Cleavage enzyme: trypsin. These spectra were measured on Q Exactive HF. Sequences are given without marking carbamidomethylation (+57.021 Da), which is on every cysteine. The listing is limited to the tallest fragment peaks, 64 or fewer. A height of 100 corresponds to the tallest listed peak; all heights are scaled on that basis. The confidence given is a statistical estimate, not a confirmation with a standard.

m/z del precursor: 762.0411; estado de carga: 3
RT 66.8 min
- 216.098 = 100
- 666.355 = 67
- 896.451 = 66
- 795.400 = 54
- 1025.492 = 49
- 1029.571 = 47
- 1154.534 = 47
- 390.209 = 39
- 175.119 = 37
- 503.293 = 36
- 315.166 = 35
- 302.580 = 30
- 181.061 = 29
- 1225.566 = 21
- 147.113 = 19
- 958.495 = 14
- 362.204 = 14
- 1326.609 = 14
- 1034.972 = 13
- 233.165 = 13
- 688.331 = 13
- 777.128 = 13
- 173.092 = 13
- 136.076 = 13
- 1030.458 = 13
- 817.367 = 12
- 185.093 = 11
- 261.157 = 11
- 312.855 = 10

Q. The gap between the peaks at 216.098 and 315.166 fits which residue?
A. gap=99.068; residue=valine (V); residue mass=99.068

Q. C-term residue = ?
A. Arginine, i.e. R.

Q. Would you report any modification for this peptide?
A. The answer is no.

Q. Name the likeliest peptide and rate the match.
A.
1) SQVKPPSSFTAEETEYLTNR (0.99)

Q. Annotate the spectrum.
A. 136.076 = Imm-Y, 173.092 = internal TA, 175.119 = y1, 185.093 = internal PS, 216.098 = b2, 315.166 = b3, 390.209 = y3, 503.293 = y4, 666.355 = y5, 795.400 = y6, 896.451 = y7, 958.495 = b9, 1025.492 = y8, 1154.534 = y9, 1225.566 = y10, 1326.609 = y11

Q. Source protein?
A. malate dehydrogenase (KK1_000699, A0A151SIF2), residues 230 to 249.